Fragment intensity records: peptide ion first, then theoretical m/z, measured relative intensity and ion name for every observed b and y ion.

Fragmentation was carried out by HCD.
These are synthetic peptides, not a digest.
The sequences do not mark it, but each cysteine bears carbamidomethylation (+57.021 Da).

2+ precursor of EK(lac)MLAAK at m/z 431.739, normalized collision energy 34
(147.113, 816) (y1)
(218.150, 812) (y2)
(289.187, 1000) (y3)
(330.166, 179) (b2)
(367.217, 45) (y6 2+)
(402.271, 571) (y4)
(461.206, 75) (b3)
(533.312, 796) (y5)
(574.291, 21) (b4)
(733.428, 83) (y6)

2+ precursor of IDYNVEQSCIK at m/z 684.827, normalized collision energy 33
(147.113, 246) (y1)
(229.118, 491) (b2)
(260.197, 101) (y2)
(392.182, 88) (b3)
(420.228, 223) (y3)
(506.225, 147) (b4)
(507.260, 370) (y4)
(605.293, 36) (b5)
(635.318, 393) (y5)
(764.361, 1000) (y6)
(863.429, 525) (y7)
(977.472, 463) (y8)
(1140.535, 366) (y9)
(1255.562, 342) (y10)

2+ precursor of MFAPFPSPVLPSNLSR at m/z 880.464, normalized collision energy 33
(175.119, 431) (y1)
(262.151, 118) (y2)
(279.116, 229) (b2)
(350.153, 178) (b3)
(491.788, 276) (y9 2+)
(583.830, 158) (y11 2+)
(673.363, 424) (y6)
(786.447, 176) (y7)
(885.515, 86) (y8)
(982.568, 392) (y9)
(1069.600, 124) (y10)
(1166.653, 1000) (y11)
(1313.721, 145) (y12)
(1410.774, 254) (y13)

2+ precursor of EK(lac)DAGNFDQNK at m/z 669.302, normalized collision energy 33
(147.113, 228) (y1)
(261.156, 246) (y2)
(330.166, 197) (b2)
(344.151, 206) (b6 2+)
(389.214, 154) (y3)
(445.193, 74) (b3)
(504.241, 321) (y4)
(516.230, 16) (b4)
(604.781, 27) (y10 2+)
(651.310, 240) (y5)
(687.294, 27) (b6)
(765.353, 161) (y6)
(822.374, 637) (y7)
(834.363, 17) (b7)
(893.411, 487) (y8)
(1008.438, 1000) (y9)
(1208.554, 23) (y10)